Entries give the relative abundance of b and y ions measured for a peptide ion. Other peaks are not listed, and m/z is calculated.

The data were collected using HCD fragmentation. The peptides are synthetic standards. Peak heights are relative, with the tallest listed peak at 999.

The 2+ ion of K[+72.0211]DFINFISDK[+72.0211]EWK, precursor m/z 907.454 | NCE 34
1613.785: 41 <y12>
1498.758: 105 <y11>
1481.716: 23 <b11>
1352.673: 128 <b10>
1351.689: 97 <y10>
1238.605: 376 <y9>
1124.562: 257 <y8>
977.494: 308 <y7>
950.498: 14 <b7>
864.410: 406 <y6>
837.414: 55 <b6>
777.378: 125 <y5>
690.346: 36 <b5>
662.351: 243 <y4>
576.303: 68 <b4>
463.219: 999 <b3>
462.235: 119 <y3>
333.192: 258 <y2>
316.150: 774 <b2>
147.113: 124 <y1>

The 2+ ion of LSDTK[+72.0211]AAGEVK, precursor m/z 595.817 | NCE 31
1077.542: 734 <y10>
1044.521: 12 <b10>
990.510: 719 <y9>
945.452: 12 <b9>
875.483: 406 <y8>
816.410: 34 <b8>
774.436: 466 <y7>
759.388: 10 <b7>
688.351: 35 <b6>
617.314: 38 <b5>
574.320: 999 <y6>
539.275: 45 <y10^2>
522.764: 9 <b10^2>
503.282: 477 <y5>
495.759: 56 <y9^2>
438.245: 131 <y8^2>
432.245: 382 <y4>
417.198: 194 <b4>
408.709: 3 <b8^2>
387.721: 115 <y7^2>
380.198: 46 <b7^2>
375.224: 62 <y3>
316.150: 165 <b3>
309.161: 7 <b5^2>
246.181: 493 <y2>
201.123: 526 <b2>
147.113: 433 <y1>

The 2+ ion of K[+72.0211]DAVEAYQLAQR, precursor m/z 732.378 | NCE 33
1263.633: 178 <y11>
1148.606: 268 <y10>
1077.569: 248 <y9>
978.500: 695 <y8>
849.458: 345 <y7>
778.421: 188 <y6>
615.357: 108 <y5>
489.232: 54 <b8^2>
487.299: 97 <y4>
387.187: 581 <b3>
374.215: 145 <y3>
316.150: 339 <b2>
303.178: 75 <y2>
175.119: 999 <y1>

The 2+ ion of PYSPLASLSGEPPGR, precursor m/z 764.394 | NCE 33
1430.727: 123 <y14>
1267.664: 559 <y13>
1180.632: 999 <y12>
1102.542: 29 <b11>
1083.579: 196 <y11>
970.495: 632 <y10>
899.458: 688 <y9>
812.426: 270 <y8>
716.361: 14 <b7>
699.342: 510 <y7>
634.336: 19 <y13^2>
629.329: 66 <b6>
612.310: 213 <y6>
590.820: 99 <y12^2>
558.292: 43 <b5>
555.289: 27 <y5>
445.208: 21 <b4>
426.246: 957 <y4>
348.155: 565 <b3>
329.193: 58 <y3>
261.123: 550 <b2>
232.140: 21 <y2>
175.119: 98 <y1>

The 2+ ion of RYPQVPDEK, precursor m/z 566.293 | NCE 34
985.474: 201 <b8>
975.478: 13 <y8>
856.431: 999 <b7>
812.415: 64 <y7>
741.404: 16 <b6>
715.362: 33 <y6>
644.352: 556 <b5>
587.304: 38 <y5>
545.283: 292 <b4>
488.243: 456 <y8^2>
488.235: 456 <y4>
428.719: 9 <b7^2>
417.224: 9 <b3>
391.182: 53 <y3>
371.206: 8 <b6^2>
358.185: 7 <y6^2>
320.172: 74 <b2>
276.155: 396 <y2>
273.145: 44 <b4^2>
147.113: 334 <y1>

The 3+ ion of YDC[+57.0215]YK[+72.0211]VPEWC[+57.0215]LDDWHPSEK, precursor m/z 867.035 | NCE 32
1601.669: 5 <y12>
1586.665: 73 <b11>
1162.475: 6 <b17^2>
1126.516: 152 <y9>
1080.988: 14 <y16^2>
1013.432: 159 <y8>
998.429: 6 <b7>
901.376: 14 <b6>
898.405: 91 <y7>
793.836: 96 <b11^2>
783.378: 218 <y6>
737.294: 5 <b10^2>
736.817: 9 <y11^2>
597.299: 157 <y5>
563.762: 23 <y9^2>
507.220: 49 <y8^2>
460.240: 999 <y4>
449.706: 49 <y7^2>
363.187: 80 <y3>
279.098: 288 <b2>
276.155: 49 <y2>
147.113: 221 <y1>

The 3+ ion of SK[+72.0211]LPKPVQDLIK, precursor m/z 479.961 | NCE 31
1178.678: 17 <b10>
1065.594: 45 <b9>
1037.635: 4 <y9>
940.583: 110 <y8>
822.508: 8 <b7>
812.488: 776 <y7>
715.435: 66 <y6>
675.921: 52 <y11^2>
646.385: 31 <b11^2>
575.863: 334 <y10^2>
533.301: 96 <b9^2>
519.321: 250 <y9^2>
498.292: 45 <b4>
488.308: 80 <y4>
470.795: 652 <y8^2>
406.747: 153 <y7^2>
401.239: 260 <b3>
373.281: 77 <y3>
288.155: 754 <b2>
260.197: 357 <y2>
201.123: 396 <b3^2>
187.144: 170 <y3^2>
147.113: 999 <y1>

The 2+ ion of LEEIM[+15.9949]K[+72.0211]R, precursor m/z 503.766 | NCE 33
893.440: 463 <y6>
764.397: 999 <y5>
635.354: 437 <y4>
522.270: 416 <y3>
375.235: 187 <y2>
372.177: 145 <b3>
318.181: 76 <y4^2>
243.134: 651 <b2>
175.119: 628 <y1>

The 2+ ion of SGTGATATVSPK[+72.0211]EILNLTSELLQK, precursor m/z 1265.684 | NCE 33
1785.000: 470 <y15>
1697.968: 652 <y14>
1400.800: 199 <y12>
1271.757: 342 <y11>
1158.673: 509 <y10>
1045.589: 626 <y9>
931.546: 366 <y8>
818.462: 999 <y7>
717.414: 653 <y6>
647.299: 246 <b8>
630.382: 227 <y5>
546.252: 393 <b7>
501.340: 381 <y4>
475.215: 276 <b6>
388.255: 300 <y3>
374.167: 600 <b5>
303.130: 113 <b4>
275.171: 363 <y2>
147.113: 250 <y1>

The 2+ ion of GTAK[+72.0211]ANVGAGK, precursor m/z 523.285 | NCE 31
988.542: 3 <y10>
887.495: 200 <y9>
842.437: 6 <b9>
816.457: 324 <y8>
771.400: 3 <b8>
714.378: 12 <b7>
616.341: 999 <y7>
615.310: 28 <b6>
545.304: 282 <y6>
501.267: 34 <b5>
494.775: 19 <y10^2>
444.251: 169 <y9^2>
431.261: 102 <y5>
430.230: 136 <b4>
408.732: 139 <y8^2>
386.203: 67 <b8^2>
332.193: 319 <y4>
308.158: 1 <b6^2>
275.171: 100 <y3>
230.114: 28 <b3>
204.134: 199 <y2>
159.076: 207 <b2>
147.113: 113 <y1>

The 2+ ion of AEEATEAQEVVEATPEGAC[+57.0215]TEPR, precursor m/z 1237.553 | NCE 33
1416.642: 369 <y13>
1317.574: 382 <y12>
1188.531: 325 <y11>
1117.494: 439 <y10>
1016.447: 999 <y9>
790.351: 195 <y7>
502.214: 213 <b5>
401.167: 197 <b4>
330.130: 338 <b3>
272.172: 851 <y2>
201.087: 185 <b2>
175.119: 398 <y1>

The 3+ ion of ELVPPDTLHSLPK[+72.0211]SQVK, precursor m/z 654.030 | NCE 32
1521.827: 8 <y13>
1202.642: 6 <b11>
1095.616: 71 <y9>
958.557: 82 <y8>
871.525: 95 <y7>
809.944: 999 <y14^2>
761.417: 455 <y13^2>
758.441: 352 <y6>
712.891: 33 <y12^2>
650.351: 11 <b12^2>
536.308: 65 <b5>
461.272: 157 <y4>
439.255: 41 <b4>
379.724: 148 <y6^2>
246.181: 73 <y2>
243.134: 742 <b2>
147.113: 331 <y1>